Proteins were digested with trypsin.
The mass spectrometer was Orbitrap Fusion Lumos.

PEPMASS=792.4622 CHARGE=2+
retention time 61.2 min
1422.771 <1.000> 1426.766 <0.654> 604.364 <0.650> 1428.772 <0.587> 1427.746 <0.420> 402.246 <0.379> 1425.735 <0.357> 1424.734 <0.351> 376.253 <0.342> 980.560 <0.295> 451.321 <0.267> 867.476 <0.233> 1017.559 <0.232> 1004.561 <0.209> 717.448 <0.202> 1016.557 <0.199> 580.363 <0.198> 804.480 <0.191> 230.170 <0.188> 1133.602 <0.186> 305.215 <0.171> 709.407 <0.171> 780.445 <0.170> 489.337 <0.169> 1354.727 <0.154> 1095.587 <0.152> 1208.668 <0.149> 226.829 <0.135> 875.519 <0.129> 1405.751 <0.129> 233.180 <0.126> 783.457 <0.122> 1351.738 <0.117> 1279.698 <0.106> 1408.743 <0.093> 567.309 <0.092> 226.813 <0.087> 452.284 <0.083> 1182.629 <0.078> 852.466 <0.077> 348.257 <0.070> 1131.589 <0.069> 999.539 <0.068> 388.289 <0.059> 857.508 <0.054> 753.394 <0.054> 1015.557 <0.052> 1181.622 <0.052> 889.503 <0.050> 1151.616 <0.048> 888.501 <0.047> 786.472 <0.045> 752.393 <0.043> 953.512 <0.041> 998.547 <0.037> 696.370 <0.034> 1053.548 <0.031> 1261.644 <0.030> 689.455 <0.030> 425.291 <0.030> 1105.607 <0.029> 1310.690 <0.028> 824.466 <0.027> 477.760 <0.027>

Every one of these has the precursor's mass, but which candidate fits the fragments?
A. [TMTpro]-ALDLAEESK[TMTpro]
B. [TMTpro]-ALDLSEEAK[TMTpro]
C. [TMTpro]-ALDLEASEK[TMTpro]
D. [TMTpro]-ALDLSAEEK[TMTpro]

Best fit: D
Matching the b and y ions to the spectrum gives 10 for A, 12 for B, 12 for C and 16 for D.

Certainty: very strong
Fragment ions: intact tag (305.22) | a1 (348.26) | b1 (376.25) | y1 (451.32) | b2 (489.34) | y2 (580.36) | b3 (604.36) | a4 (689.46) | y3 (709.41) | b4 (717.45) | y4 (780.45) | p-H2O(2+) (783.46) | b5-H2O (786.47) | b5 (804.48) | b6-H2O (857.51) | y5 (867.48) | b6 (875.52) | y6 (980.56) | b7 (1004.56) | y7 (1095.59) | a8 (1105.61) | b8 (1133.60) | y8 (1208.67)